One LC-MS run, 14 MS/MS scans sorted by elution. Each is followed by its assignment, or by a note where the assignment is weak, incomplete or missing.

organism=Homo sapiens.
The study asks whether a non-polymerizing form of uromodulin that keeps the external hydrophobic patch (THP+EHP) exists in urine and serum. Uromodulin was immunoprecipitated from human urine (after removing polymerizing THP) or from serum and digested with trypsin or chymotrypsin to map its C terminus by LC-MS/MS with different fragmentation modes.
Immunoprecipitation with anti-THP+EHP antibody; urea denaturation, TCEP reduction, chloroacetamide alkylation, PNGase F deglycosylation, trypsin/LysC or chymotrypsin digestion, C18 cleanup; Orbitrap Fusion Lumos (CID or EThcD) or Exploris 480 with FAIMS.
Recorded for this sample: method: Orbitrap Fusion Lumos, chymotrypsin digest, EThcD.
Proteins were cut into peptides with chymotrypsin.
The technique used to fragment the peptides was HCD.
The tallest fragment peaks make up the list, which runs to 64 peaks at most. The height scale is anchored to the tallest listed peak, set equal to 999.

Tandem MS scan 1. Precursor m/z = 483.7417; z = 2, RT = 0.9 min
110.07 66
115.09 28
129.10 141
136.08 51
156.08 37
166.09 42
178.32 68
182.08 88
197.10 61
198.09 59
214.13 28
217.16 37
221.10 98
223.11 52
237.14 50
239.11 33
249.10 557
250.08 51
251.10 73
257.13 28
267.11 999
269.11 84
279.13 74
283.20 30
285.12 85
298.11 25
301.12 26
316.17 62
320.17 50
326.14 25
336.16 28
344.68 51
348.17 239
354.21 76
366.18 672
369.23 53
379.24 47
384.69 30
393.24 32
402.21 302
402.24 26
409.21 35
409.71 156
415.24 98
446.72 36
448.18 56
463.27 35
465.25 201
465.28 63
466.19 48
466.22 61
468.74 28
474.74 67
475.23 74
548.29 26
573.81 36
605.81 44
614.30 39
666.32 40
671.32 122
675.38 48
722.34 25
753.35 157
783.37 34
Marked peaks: immonium Y 136.08 | y1 182.08 | b2-NH3 197.10 | b2 214.13 | y2 279.13 | b6++ 316.17 | y3 336.16 | b7++ 344.68 | b8-NH3++ 384.69 | y8-NH3++ 446.72 | parent-H2O++ 474.74 | b5 475.23 | b6-NH3 614.30 | y6 666.32 | b7-NH3 671.32 | y7 753.35
Candidates: {"GRSSSRGPY": "confident"}
Formula: C39H63N15O14
Precursor error: +1.0 ppm
Share of listed intensity explained: 16%

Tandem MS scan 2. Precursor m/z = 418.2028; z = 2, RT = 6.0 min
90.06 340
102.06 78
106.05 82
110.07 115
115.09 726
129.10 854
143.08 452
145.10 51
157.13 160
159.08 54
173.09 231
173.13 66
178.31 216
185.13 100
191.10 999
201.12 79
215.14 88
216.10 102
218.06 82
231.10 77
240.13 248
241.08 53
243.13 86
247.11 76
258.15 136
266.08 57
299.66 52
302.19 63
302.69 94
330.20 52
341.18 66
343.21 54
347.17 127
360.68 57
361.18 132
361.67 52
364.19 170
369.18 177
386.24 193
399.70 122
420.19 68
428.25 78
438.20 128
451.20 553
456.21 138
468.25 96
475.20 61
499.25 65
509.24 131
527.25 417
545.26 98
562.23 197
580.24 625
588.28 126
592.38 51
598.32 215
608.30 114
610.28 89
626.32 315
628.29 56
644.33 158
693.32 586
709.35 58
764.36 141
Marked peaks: immonium E 102.06 | y1 106.05 | a2 115.09 | b2 143.08 | y2 266.08 | y6++ 347.17 | int LEKG 428.25 | y4 451.20 | int EKGC[+57.0215] 475.20 | y5-H2O 562.23 | y5 580.24 | y6 693.32 | y7 764.36
Candidates: {"AALEKGC[+57.0215]S": "confident"}
Formula: C33H58N10O13S
Precursor error: +0.6 ppm
Share of listed intensity explained: 32%

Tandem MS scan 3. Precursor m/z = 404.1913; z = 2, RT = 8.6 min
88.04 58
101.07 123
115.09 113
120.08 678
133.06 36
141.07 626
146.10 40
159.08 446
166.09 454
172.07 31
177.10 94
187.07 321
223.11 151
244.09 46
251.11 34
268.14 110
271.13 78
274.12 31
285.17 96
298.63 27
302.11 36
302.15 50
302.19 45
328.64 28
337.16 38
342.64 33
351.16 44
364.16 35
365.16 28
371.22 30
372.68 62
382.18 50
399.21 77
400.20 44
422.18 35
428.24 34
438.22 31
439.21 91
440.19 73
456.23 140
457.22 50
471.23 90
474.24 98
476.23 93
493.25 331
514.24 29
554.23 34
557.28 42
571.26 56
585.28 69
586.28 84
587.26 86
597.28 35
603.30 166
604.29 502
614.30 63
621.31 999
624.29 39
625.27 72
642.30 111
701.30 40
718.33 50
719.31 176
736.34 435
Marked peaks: immonium D 88.04 | immonium Q 101.07 | immonium F 120.08 | a2 159.08 | y1 166.09 | int NG 172.07 | b2 187.07 | y2 223.11 | int DQ 244.09 | int QR 285.17 | int QRN 399.21 | int DQR 400.20 | int QRNG 456.23 | b4 471.23 | y4-NH3 476.23 | y4 493.25 | int DQRN 514.24 | a5 557.28 | b5 585.28 | y5-NH3 604.29 | a6 614.30 | y5 621.31 | b6-H2O 624.29 | b6-NH3 625.27 | b6 642.30 | y6-H2O 718.33 | y6-NH3 719.31 | y6 736.34
Candidates: {"ADQRNGF": "confident"}
Formula: C33H50N12O12
Precursor error: +1.2 ppm
Share of listed intensity explained: 69%

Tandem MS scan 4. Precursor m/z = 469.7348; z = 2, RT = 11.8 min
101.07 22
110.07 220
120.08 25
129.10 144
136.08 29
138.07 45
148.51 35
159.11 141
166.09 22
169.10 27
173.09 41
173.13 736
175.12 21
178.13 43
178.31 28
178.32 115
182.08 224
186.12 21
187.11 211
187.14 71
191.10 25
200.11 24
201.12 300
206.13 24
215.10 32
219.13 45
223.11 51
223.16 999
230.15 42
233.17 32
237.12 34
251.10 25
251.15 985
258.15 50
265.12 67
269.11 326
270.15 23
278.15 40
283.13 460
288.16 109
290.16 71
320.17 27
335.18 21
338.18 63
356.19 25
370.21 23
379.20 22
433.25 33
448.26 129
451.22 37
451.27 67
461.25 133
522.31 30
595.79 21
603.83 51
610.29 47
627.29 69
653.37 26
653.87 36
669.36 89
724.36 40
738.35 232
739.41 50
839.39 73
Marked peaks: a2 173.13 | b2 201.12 | a3 230.15 | b3 258.15 | y2 278.15 | y3 379.20 | y6 610.29 | y8 738.35
Candidates: {"SLGAGSSTKM": "leaning"}

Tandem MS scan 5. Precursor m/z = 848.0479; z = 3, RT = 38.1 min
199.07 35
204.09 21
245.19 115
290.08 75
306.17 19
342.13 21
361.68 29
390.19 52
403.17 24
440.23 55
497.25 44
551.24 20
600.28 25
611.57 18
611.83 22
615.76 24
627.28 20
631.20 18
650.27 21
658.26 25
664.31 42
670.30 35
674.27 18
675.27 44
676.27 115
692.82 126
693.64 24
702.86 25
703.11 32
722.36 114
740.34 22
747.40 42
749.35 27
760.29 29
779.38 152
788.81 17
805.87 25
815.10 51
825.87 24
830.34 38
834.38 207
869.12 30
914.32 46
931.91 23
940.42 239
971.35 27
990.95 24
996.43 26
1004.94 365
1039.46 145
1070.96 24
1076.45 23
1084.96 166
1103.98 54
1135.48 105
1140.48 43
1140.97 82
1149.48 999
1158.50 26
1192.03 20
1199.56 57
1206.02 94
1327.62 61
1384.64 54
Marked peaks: y2 245.19 | int EC[+57.0215] 290.08 | int PDE 342.13 | b7++ 361.68 | b8++ 390.19 | int C[+57.0215]EI 403.17 | b4 440.23 | b5 497.25 | b12++ 600.28 | int PDEC[+57.0215]E 631.20 | b13++ 664.31 | b14++ 692.82 | b7 722.36 | b15-H2O++ 740.34 | b15++ 749.35 | b8 779.38 | b16++ 805.87 | b17++ 834.38 | b19-NH3++ 931.91 | b19++ 940.42 | b20-NH3++ 996.43 | b20++ 1004.94 | b21-NH3++ 1076.45 | b21++ 1084.96 | b22-NH3++ 1140.97 | b22++ 1149.48 | y10 1158.50 | b12 1199.56 | b23++ 1206.02 | b13 1327.62 | b14 1384.64
Candidates: {"RGPEGPQGP[+15.9949]P[+15.9949]GHQGP[+15.9949]P[+15.9949]GPDEC[+57.0215]EIL": "tentative", "RGPEGPQGPP[+15.9949]GH[+15.9949]QGP[+15.9949]P[+15.9949]GPDEC[+57.0215]EIL": "doubtful"}
The doubt is over which residue is modified.

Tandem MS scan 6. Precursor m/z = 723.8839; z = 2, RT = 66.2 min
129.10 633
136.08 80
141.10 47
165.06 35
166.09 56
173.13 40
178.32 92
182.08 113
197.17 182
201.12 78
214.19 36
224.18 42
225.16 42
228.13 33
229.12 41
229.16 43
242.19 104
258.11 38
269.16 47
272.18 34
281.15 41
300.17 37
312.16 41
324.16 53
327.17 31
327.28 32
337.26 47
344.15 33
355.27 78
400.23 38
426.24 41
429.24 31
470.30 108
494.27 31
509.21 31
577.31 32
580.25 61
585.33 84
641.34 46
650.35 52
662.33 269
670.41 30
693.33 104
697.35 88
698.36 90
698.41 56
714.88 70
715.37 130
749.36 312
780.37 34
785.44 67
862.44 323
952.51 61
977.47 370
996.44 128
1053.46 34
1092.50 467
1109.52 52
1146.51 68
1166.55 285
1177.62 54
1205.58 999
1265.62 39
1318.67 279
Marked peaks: y1 166.09 | int LS-CO 173.13 | int LS 201.12 | a2 214.19 | b2-H2O 224.18 | b2-NH3 225.16 | int LD 229.12 | b2 242.19 | a3 327.28 | b3-H2O 337.26 | int LDD 344.15 | b3 355.27 | b4 470.30 | b10++ 577.31 | b5 585.33 | b11++ 641.34 | y5 662.33 | a6 670.41 | b6 698.41 | parent-H2O++ 714.88 | parent-NH3++ 715.37 | y6 749.36 | b7 785.44 | y7 862.44 | y8 977.47 | y9 1092.50 | y10 1205.58 | y11 1318.67
Candidates: {"KILDDLSPRDQF": "confident"}
Formula: C64H103N17O21
Precursor error: +1.2 ppm
Share of listed intensity explained: 60%

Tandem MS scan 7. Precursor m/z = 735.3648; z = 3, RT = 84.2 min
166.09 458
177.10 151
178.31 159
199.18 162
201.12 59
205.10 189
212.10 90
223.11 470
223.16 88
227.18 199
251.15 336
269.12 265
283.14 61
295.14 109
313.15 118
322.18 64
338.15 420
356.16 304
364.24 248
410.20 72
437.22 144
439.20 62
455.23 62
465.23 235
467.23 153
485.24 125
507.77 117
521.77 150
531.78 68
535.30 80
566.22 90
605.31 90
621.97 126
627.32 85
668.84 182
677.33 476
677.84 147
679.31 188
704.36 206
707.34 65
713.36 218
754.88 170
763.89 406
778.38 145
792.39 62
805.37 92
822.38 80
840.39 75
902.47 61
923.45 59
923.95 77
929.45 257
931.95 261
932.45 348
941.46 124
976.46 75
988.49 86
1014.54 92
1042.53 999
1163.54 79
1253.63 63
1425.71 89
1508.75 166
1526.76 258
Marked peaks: y1 166.09 | y2-H2O 205.10 | int PN 212.10 | y2 223.11 | a2 223.16 | b2 251.15 | int PGN 269.12 | int PNT-H2O 295.14 | int PNT 313.15 | y3 322.18 | int PGNS 356.16 | b3 364.24 | int PGNSV 455.23 | b8++ 465.23 | int PNTAT 485.24 | b9++ 521.77 | int PHSED 566.22 | b11++ 627.32 | b12-H2O++ 668.84 | y7 677.33 | b12++ 677.84 | int PHSEDI 679.31 | b13-H2O++ 704.36 | b13++ 713.36 | b14-H2O++ 754.88 | b14++ 763.89 | y8 778.38 | b8 929.45 | y10-H2O 932.45 | b18++ 941.46 | a9 1014.54 | b9 1042.53 | b11 1253.63 | b13 1425.71 | b14-H2O 1508.75 | b14 1526.76
Candidates: {"LHIPHSEDIPNTATPGNSVGF at M+1": "confident"}
Formula: C97H147N27O32
Share of listed intensity explained: 72%

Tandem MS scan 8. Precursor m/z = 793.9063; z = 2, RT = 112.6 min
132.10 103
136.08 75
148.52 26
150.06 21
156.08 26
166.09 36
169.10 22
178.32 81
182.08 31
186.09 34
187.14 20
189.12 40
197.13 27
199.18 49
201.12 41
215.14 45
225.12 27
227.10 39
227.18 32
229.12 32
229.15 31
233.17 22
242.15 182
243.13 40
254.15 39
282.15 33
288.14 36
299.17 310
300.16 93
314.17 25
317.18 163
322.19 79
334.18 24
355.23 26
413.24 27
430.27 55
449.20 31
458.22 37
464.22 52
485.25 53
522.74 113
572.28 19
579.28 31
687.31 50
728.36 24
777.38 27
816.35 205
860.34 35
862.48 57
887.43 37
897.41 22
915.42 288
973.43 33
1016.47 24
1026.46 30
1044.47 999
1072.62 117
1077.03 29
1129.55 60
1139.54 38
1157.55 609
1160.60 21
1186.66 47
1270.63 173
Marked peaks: y1 132.10 | immonium Y 136.08 | int QG 186.09 | y2 189.12 | int II-CO 199.18 | int EV-CO 201.12 | int EI-CO 215.14 | int EI-H2O 225.12 | int II 227.18 | int EV 229.12 | int IQ 242.15 | int EI 243.13 | y3-H2O 299.17 | y3-NH3 300.16 | y3 317.18 | b3 322.19 | int IIQ 355.23 | y4-NH3 413.24 | y4 430.27 | b8++ 458.22 | b4 485.25 | b9++ 522.74 | b5 572.28 | b10++ 579.28 | b6 687.31 | b13++ 728.36 | b7 816.35 | a8 887.43 | b8-H2O 897.41 | b8 915.42 | a9 1016.47 | b9-H2O 1026.46 | b9 1044.47 | a10 1129.55 | b10-H2O 1139.54 | b10 1157.55 | b11 1270.63
Candidates: {"ALHYSDEVEIIQGL": "confident"}
Formula: C71H111N17O24
Precursor error: -0.5 ppm
Share of listed intensity explained: 81%

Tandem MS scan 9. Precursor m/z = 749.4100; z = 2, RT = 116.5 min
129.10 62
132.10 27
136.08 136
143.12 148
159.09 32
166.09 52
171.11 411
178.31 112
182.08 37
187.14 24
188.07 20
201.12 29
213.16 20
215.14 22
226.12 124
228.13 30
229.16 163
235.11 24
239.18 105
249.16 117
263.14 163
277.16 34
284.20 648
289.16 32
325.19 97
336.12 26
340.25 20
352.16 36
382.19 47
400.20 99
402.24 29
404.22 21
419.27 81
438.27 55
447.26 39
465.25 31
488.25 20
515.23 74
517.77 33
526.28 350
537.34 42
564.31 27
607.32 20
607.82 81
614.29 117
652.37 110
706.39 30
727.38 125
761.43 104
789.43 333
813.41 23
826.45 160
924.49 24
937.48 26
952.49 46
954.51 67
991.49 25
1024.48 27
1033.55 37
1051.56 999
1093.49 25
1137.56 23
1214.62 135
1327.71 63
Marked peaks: immonium Y 136.08 | a2 143.12 | y1 166.09 | b2 171.11 | int VL 213.16 | int PQ 226.12 | int QV 228.13 | int LY-CO 249.16 | y2 263.14 | int LY 277.16 | b3 284.20 | int PQV 325.19 | int VDH 352.16 | y3-H2O 382.19 | y3 400.20 | a4 419.27 | int PQVI 438.27 | b4 447.26 | int IVDH 465.25 | int YPQV 488.25 | y4 515.23 | y9-NH3++ 517.77 | y9++ 526.28 | int PQVIV 537.34 | y10++ 607.82 | y5 614.29 | int PQVIVD 652.37 | y6 727.38 | y7 826.45 | y8-NH3 937.48 | y8 954.51 | y9-H2O 1033.55 | y9 1051.56 | y10 1214.62 | y11 1327.71
Candidates: {"AVLYPQVIVDHPF": "confident"}
Formula: C73H108N16O18
Precursor error: +1.8 ppm
Share of listed intensity explained: 76%

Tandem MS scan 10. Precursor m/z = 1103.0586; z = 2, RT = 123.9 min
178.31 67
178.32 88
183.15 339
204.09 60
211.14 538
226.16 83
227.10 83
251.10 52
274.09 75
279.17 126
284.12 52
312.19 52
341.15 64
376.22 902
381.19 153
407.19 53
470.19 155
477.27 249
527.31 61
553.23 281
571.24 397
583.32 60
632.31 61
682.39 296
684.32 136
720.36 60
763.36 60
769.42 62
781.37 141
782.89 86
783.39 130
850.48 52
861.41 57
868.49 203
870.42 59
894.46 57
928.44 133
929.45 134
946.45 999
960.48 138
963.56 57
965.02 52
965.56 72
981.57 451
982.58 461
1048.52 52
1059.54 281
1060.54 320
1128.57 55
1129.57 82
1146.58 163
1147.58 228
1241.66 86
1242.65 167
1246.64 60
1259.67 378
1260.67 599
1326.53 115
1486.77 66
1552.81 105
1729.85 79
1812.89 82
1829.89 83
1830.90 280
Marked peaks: a2 251.10 | y2 279.17 | int PEG 284.12 | int TPL 312.19 | int PEGG 341.15 | y3 376.22 | int PEGGE 470.19 | y4 477.27 | int PEGGET 571.24 | int PKQTQ 583.32 | b5 632.31 | int PKQTQV 682.39 | y7 720.36 | b7 861.41 | y9-H2O 928.44 | y9-H2O isotope 929.45 | y9 946.45 | b8 960.48 | y10 1059.54 | y10 isotope 1060.54 | b10-H2O 1128.57 | b10 1146.58 | b10 isotope 1147.58 | b11-H2O 1241.66 | b11 1259.67 | b17 1829.89
Candidates: {"DYPKQTQVSVLPEGGETPLF": "fairly confident"}
Formula: C100H153N23O33
Precursor error: +1.1 ppm
Share of listed intensity explained: 50%

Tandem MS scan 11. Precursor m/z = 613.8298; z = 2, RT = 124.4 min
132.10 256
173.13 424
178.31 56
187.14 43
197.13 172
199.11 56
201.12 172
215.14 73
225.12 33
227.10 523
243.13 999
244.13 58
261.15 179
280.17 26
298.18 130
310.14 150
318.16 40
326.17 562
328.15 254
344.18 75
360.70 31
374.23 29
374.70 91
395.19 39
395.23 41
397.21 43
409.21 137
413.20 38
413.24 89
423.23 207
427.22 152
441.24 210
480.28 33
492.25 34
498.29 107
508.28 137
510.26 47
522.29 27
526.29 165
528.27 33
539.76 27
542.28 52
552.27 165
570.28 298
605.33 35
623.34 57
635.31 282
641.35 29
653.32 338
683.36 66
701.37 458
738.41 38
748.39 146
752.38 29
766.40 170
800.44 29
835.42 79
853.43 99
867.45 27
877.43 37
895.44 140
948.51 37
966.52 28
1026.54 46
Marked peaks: y1 132.10 | a2 173.13 | int TI-CO 187.14 | int VP 197.13 | int PE-CO 199.11 | b2 201.12 | int TI 215.14 | int PE 227.10 | y2-H2O 243.13 | y2 261.15 | b3-H2O 280.17 | b3 298.18 | int PET-H2O 310.14 | int PEV 326.17 | int PET 328.15 | int ETI 344.18 | y3 374.23 | b4-H2O 409.21 | int PEVP 423.23 | b4 427.22 | int PETI 441.24 | a5 498.29 | b5-H2O 508.28 | b5 526.29 | int PEVPE 552.27 | int PETIE 570.28 | b6-H2O 605.33 | b6 623.34 | int PEVPET 653.32 | y6-H2O 683.36 | y6 701.37 | b7 752.38 | y7 800.44 | b8-H2O 835.42 | b8 853.43 | b9-H2O 948.51 | b9 966.52 | y9 1026.54
Candidates: {"SLPEVPETIEL": "confident"}
Formula: C55H91N11O20
Precursor error: +0.7 ppm
Share of listed intensity explained: 81%

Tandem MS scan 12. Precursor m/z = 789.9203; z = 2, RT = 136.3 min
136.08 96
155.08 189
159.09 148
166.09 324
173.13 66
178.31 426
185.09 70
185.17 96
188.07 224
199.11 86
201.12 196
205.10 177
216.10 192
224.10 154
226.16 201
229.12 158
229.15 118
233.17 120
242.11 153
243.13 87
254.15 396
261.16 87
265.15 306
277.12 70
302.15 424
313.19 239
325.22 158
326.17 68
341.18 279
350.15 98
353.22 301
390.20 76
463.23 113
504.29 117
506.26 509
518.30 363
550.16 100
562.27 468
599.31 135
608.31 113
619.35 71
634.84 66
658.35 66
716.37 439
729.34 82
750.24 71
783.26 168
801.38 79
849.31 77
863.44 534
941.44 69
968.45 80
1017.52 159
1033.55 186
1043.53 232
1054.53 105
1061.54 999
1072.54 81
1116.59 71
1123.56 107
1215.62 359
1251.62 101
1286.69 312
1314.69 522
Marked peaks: y1 166.09 | int PGV 254.15 | y2 265.15 | int PGVV 353.22 | b4 504.29 | y5 518.30 | b11-H2O++ 599.31 | b11++ 608.31 | y6 619.35 | b6 716.37 | b7 863.44 | a9 1033.55 | b9-H2O 1043.53 | b9 1061.54 | b11 1215.62 | a12 1286.69 | b12 1314.69
Candidates: {"IRSFPDFPTPGVVF": "confident"}
Formula: C77H111N17O19
Precursor error: +1.2 ppm
Share of listed intensity explained: 45%

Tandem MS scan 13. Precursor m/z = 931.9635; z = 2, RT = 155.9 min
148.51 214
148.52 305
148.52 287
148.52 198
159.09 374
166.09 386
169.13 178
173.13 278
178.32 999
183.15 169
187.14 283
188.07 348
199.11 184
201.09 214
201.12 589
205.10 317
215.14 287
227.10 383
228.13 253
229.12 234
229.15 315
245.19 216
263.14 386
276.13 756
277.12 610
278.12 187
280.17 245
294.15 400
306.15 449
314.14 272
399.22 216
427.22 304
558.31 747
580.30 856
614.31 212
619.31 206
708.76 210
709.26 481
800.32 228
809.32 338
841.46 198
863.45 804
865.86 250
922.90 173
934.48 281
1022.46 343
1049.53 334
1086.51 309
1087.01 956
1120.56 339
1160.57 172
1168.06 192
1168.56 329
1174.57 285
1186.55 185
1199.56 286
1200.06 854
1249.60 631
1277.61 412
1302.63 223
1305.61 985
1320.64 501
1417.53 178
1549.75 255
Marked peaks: none
Candidates: not identified

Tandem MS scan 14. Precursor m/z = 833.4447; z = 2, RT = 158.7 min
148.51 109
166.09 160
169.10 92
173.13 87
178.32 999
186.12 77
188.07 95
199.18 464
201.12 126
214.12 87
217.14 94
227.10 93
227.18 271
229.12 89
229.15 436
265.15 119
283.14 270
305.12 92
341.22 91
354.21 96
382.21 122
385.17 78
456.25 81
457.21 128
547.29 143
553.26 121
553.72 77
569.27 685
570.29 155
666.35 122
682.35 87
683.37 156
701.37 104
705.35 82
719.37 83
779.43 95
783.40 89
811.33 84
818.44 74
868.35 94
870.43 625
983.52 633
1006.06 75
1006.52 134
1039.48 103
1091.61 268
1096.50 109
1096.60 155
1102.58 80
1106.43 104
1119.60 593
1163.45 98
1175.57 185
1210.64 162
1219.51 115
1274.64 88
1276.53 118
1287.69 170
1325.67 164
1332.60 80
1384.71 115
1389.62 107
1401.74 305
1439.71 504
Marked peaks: none
Candidates: no confident match